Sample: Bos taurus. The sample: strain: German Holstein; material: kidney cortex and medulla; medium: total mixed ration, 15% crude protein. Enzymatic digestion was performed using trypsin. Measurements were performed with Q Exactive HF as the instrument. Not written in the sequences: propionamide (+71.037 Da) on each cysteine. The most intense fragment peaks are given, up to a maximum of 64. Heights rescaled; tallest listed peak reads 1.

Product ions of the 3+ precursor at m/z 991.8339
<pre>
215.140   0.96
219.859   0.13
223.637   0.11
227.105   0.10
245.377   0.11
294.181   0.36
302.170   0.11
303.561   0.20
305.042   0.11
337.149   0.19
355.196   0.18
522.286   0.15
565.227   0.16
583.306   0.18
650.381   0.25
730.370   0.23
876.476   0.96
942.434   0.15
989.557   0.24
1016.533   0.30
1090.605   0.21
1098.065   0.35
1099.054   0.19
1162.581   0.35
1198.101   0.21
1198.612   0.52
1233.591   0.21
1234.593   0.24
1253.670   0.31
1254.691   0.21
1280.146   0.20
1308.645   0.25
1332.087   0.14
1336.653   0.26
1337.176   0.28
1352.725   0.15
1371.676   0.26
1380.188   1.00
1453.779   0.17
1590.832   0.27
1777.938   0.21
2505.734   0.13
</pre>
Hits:
* TISGGYAEYALAADHTVYTLPEKLDFK (prob. 0.99)
PTMs: none | Formula: C137H205N31O43 | Error: -0.3 ppm | Matched intensity: 72% | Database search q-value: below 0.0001 | Protein: Zeta-crystallin (CRYZ, O97764) | Species: Bos taurus
Peak labels:
m/z 294.181: y2
m/z 522.286: y4
m/z 650.381: y5
m/z 876.476: y7
m/z 989.557: y8
m/z 1090.605: y9
m/z 1253.670: y10
m/z 1352.725: y11
m/z 1453.779: y12
m/z 1590.832: y13
m/z 1016.533: y18++
m/z 1098.065: y19++
m/z 1162.581: y20++
m/z 1198.101: y21++
m/z 1336.653: y24++
m/z 1380.188: y25++
m/z 215.140: b2
m/z 302.170: b3
m/z 942.434: b18++
m/z 1371.676: y25-NH3++
m/z 355.196: int(PEK)
m/z 583.306: int(PEKLD)
m/z 730.370: int(PEKLDF)
m/z 1198.612: y21++ isotope